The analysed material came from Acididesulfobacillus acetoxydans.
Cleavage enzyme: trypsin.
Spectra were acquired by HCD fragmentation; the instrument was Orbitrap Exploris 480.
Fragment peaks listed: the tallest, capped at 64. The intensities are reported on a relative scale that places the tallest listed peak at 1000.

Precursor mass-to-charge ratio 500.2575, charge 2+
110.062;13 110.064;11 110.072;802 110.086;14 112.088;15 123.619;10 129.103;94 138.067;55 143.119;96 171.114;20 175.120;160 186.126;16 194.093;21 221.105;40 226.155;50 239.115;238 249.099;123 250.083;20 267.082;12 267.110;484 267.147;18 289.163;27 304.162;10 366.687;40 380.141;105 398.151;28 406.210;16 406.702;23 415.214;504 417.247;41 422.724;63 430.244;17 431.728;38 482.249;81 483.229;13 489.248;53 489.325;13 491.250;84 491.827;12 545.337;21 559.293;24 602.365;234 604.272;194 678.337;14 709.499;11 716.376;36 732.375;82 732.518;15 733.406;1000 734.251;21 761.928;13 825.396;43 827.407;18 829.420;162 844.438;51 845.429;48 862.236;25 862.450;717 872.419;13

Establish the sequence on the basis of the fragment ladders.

Charge 2+ and m/z 500.2575 put the neutral mass of the precursor at 998.500 Da.

The y series is read from the C-terminus and starts from water plus a proton (19.018):
y1 175.120: +156.102 = R
y2 304.162: +129.042 = E
y3 417.247: +113.085 = L/I
y4 545.337: +128.090 = K
y5 602.365: +57.028 = G
y6 733.406: +131.041 = M
y7 862.450: +129.044 = E
Final y -> MH+: 137.06 = H

We read the b series from the N-terminus, starting from a proton (1.007):
b2 267.110: +266.103 = a gap that fits E + H (order open)
b3 398.151: +131.041 = M
b? 825.396: +427.245 = an unread stretch
Step from the final b ion to the whole peptide (MH+ - H2O): 156.10 = R

matched_peptide = HEMGKLER; calculated_mass = 998.497 Da. The ladders do not distinguish L from I.

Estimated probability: 99%
Labelled peaks:
733.406: y6
110.072: imm. H
862.450: y7
267.110: b2
239.115: a2
602.365: y5
175.120: y1
249.099: b2-H2O
380.141: b3-H2O
491.250: parent-H2O++
422.724: y7-H2O++
844.438: y7-H2O
845.429: y7-NH3
825.396: b7
417.247: y3
431.728: y7++
716.376: y6-NH3
398.151: b3
545.337: y4
186.126: int GK
112.088: imm. R-NH3
678.337: b6-H2O
304.162: y2